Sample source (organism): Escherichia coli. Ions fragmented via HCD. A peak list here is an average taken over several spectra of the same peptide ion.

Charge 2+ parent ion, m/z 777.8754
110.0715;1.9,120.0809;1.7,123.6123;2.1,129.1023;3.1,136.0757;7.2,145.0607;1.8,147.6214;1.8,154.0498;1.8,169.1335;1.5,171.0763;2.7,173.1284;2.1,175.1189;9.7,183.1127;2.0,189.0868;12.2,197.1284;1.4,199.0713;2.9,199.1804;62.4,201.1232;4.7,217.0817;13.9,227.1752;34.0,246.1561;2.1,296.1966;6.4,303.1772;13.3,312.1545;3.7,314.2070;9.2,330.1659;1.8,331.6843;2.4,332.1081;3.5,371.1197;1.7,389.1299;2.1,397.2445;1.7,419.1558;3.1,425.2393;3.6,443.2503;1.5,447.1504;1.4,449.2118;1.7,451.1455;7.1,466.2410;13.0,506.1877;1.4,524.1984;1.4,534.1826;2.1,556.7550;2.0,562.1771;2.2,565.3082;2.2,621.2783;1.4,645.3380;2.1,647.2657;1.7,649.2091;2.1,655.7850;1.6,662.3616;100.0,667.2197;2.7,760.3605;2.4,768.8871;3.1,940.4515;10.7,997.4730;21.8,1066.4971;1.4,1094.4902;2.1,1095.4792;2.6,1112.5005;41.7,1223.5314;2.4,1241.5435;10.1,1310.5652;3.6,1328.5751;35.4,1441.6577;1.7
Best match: LLSEN[Deamidated]GYDPVYGAR, probability 0.99
Calculated monoisotopic mass: 1553.7362 Da
Matched intensity: 91%
Taxon: Escherichia coli
Order not shown by the fragments: Y7-D8
Interpreted peaks: 136.0757 -> immonium Y, 169.1335 -> PV-CO internal, 173.1284 -> LS-CO internal, 175.1189 -> y1, 183.1127 -> LS-H2O internal, 189.0868 -> SE-CO internal, 197.1284 -> PV internal, 199.0713 -> SE-H2O internal, 199.1804 -> a2, 201.1232 -> LS internal, 217.0817 -> SE internal, 227.1752 -> b2, 246.1561 -> y2, 296.1966 -> b3-H2O, 303.1772 -> y3, 312.1545 -> DPV internal, 314.2070 -> b3, 330.1659 -> LSE internal, 332.1081 -> SEN[Deamidated] internal, 389.1299 -> SEN[Deamidated]G internal, 425.2393 -> b4-H2O, 443.2503 -> b4, 449.2118 -> y4-NH3, 451.1455 -> N[Deamidated]GYD internal, 466.2410 -> y4, 556.7550 -> y10++, 565.3082 -> y5, 621.2783 -> y11++, 645.3380 -> y6-NH3, 655.7850 -> y12-H2O++, 662.3616 -> y6, 940.4515 -> y8, 997.4730 -> y9, 1094.4902 -> y10-H2O, 1095.4792 -> y10-NH3, 1112.5005 -> y10, 1223.5314 -> y11-H2O, 1241.5435 -> y11, 1310.5652 -> y12-H2O, 1328.5751 -> y12, 1441.6577 -> y13